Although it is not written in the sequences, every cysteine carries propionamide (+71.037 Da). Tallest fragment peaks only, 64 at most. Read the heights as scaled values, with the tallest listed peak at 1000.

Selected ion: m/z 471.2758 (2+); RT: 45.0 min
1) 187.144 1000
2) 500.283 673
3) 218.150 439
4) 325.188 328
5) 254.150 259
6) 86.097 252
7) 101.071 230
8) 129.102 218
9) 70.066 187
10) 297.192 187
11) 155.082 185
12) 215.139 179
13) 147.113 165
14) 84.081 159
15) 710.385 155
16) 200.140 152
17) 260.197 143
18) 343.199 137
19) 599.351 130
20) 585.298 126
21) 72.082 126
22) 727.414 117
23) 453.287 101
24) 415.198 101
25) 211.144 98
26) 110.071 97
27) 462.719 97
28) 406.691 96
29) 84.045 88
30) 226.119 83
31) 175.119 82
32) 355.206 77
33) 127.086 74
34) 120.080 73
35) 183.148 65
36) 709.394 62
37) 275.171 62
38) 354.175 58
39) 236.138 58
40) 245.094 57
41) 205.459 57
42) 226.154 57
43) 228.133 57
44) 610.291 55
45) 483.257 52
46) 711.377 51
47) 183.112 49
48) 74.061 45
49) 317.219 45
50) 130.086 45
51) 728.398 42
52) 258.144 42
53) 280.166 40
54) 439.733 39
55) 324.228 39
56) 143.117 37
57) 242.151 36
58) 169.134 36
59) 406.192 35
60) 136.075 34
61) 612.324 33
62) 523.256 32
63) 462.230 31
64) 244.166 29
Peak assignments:
mz,ion
70.066,immonium P
72.082,immonium V
74.061,a1
84.045,immonium Q-NH3
84.081,immonium K-NH3
86.097,immonium L/I
101.071,immonium Q
129.102,y1-H2O
130.086,y1-NH3
147.113,y1
187.144,a2
200.140,internal QV-CO
215.139,b2
226.119,internal PQ
228.133,internal QV
242.151,internal IQ
258.144,y2-NH3
275.171,y2
325.188,b3-H2O
343.199,b3
354.175,internal PQQ
483.257,y4-NH3
500.283,y4
599.351,y5
710.385,y6-NH3
727.414,y6
Leading candidate: TIQVPQQK 99%
PTMs: none
Mass error: +3.0 ppm
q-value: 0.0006
From protein: Polymerase delta-interacting protein 3 (POLDIP3, Q9BY77)
Taxon: Homo sapiens
Precursor neutral mass: 940.537 Da
Order not shown by the fragments: T1-I2, P5-Q6

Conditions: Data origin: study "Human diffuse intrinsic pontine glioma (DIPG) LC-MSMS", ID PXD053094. Species: Homo sapiens. Conditions of this sample: material: anti-Flag immunoprecipitate from whole-cell lysate; extract: Flag affinity pull-down, SDS-PAGE gel bands. The proteins were cleaved with trypsin. For these measurements the instrument was Q Exactive HF and fragmentation was done by HCD.